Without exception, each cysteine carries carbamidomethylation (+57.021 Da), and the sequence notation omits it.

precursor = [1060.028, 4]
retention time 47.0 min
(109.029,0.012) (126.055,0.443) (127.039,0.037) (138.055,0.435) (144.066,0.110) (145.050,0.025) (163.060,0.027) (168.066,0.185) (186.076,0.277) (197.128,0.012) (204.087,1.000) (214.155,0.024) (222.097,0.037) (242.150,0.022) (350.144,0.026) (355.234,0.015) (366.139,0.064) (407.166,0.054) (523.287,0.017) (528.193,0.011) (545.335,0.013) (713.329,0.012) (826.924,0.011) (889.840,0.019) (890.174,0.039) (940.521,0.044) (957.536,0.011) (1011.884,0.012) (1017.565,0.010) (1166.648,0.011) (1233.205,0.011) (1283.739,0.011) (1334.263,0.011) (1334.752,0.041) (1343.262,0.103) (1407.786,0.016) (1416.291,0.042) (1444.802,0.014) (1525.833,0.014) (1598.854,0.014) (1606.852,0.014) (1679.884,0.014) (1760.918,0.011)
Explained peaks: no assignments
Putative peptide: none found
Observed mass: 4236.083 Da

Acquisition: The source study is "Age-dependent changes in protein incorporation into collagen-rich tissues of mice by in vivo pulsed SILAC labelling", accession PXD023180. Source organism: Mus musculus. Conditions of this sample: treatment: pulsed SILAC heavy lysine diet. The proteins had been digested by trypsin. Fragmentation mode: HCD.